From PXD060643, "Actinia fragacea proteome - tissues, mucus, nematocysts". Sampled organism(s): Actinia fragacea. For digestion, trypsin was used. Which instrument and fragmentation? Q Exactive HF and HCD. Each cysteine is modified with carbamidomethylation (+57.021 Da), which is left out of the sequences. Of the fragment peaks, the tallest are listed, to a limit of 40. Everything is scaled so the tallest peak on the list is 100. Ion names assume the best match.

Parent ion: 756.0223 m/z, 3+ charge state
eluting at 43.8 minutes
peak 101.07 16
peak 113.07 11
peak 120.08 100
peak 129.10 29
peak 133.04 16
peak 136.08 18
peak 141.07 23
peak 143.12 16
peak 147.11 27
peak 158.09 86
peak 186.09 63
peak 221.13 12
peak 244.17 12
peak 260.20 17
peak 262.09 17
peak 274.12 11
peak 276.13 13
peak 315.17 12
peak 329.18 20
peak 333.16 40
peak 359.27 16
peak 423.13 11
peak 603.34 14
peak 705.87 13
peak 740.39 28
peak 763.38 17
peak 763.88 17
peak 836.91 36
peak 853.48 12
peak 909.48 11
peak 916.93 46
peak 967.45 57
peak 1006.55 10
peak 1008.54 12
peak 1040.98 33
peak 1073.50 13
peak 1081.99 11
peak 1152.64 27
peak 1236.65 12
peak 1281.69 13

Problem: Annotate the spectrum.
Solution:
y1	147.11
y2	260.20
y3	359.27
y5	603.34
y6	740.39
y7	853.48
y11	1152.64
y12	1281.69
y13 2+	705.87
y14 2+	763.38
y15 2+	836.91
y16 2+	916.93
y17 2+	967.45
y18 2+	1040.98
b2	186.09
b3	333.16
y1-H2O	129.10
a2	158.09
internal-TC	262.09
internal-CFD	423.13
immonium F	120.08
immonium C(cam)	133.04
y14 2+ iso1	763.88

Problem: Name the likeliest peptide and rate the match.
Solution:
  NAFTCFDEEGGGKIHEDVLK: 99%

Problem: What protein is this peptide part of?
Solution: Myosin regulatory light chain 12B-like (LOC116293213, A0A6P8HJB2, Actinia tenebrosa), residues 209 to 228 (other genes whose proteins hold it: 1).